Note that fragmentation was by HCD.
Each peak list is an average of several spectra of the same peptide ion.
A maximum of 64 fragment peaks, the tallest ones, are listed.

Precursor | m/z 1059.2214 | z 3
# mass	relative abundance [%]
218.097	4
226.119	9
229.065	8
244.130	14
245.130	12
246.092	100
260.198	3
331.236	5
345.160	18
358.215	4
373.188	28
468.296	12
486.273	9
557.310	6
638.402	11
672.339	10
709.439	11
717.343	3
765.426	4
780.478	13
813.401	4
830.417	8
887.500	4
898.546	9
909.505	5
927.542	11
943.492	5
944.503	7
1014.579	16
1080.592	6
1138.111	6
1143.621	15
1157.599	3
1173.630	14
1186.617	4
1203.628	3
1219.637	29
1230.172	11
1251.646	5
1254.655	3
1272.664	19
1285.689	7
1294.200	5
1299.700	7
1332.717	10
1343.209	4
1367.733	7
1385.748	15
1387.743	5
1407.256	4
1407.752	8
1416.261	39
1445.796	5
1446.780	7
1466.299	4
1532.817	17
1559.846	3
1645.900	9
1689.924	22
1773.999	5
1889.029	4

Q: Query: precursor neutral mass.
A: Evaluating 3 × (m/z − 1.00728) gives 3174.642 Da.

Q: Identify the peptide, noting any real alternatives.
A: {"MNVPFQLADSALDKLFLEESFAAGLHALK": "secure, 99%"}

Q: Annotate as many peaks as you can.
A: y2 = 260.198, y3 = 331.236, y4 = 468.296, y6 = 638.402, y7 = 709.439, y8 = 780.478, y9 = 927.542, y10 = 1014.579, y11 = 1143.621, y12 = 1272.664, y13 = 1385.748, y14 = 1532.817, y15 = 1645.900, y16 = 1773.999, y16++ = 887.500, y17 = 1889.029, y20++ = 1080.592, y21++ = 1138.111, y22++ = 1173.630, y23++ = 1230.172, y24++ = 1294.200, y25++ = 1367.733, y26++ = 1416.261, y26+++ = 944.503, b2 = 246.092, b3 = 345.160, b6 = 717.343, y12-H2O = 1254.655, y24-NH3++ = 1285.689, y26-H2O++ = 1407.256, y26-NH3++ = 1407.752, b2-NH3 = 229.065, b7-NH3 = 813.401, a2 = 218.097, internal-DK = 244.130, internal-PF = 245.130, internal-PFQ = 373.188, internal-PFQL = 486.273, internal-PFQLA = 557.310, internal-PFQLAD = 672.339